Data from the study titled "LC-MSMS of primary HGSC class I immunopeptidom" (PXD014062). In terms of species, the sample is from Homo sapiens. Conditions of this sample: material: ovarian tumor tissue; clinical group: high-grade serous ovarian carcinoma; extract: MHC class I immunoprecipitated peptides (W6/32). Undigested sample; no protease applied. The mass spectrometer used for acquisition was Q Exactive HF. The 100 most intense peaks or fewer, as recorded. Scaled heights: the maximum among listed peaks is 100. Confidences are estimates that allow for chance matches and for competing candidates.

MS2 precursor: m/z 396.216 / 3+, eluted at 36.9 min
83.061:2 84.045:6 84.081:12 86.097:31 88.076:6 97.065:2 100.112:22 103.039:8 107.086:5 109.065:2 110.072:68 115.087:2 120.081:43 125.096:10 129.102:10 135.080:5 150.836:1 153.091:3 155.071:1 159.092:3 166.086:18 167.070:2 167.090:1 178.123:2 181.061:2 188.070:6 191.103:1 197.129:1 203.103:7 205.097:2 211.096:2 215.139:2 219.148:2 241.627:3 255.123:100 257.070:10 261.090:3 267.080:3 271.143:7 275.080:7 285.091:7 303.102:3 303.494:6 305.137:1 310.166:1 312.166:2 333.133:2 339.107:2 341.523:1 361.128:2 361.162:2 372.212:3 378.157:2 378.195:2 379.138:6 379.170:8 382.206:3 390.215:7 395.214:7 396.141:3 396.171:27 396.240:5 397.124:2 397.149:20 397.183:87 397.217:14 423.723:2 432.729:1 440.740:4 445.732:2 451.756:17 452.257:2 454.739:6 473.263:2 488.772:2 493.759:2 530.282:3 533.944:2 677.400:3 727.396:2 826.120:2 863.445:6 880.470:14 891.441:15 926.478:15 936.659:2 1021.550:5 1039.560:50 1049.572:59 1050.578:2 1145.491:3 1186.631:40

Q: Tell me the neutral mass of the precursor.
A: It comes to 1185.626 Da, via (m/z − 1.00728) × 3.

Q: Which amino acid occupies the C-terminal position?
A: Phenylalanine, F.

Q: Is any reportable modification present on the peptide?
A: Nope.

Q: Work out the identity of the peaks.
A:
y1 166.086
y5 677.400
y8 1049.572
b3^2 191.103
b5^2 312.166
b6^2 390.215
b7^2 454.739
b8 1021.550
y7-NH3^2 473.263
b7-NH3 891.441
b7-H2O^2 445.732
parent 1186.631
immonium E-H2O 84.045
immonium L/I 86.097
immonium H 110.072
immonium F 120.081
y1 isotope 167.090
y8 isotope 1050.578

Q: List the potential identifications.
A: HSREIRELF
Assignment confidence: 99%

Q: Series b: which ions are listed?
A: b3, b5, b6, b7 and b8.

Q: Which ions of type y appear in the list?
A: y1, y5 and y8.

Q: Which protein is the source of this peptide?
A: Probable RNA-binding protein 19 (RBM19, Q9Y4C8), residues 844 to 852.

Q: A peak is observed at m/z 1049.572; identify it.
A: m/z 1049.572, ion y8, the last 8 residues (SREIRELF), charge 1+.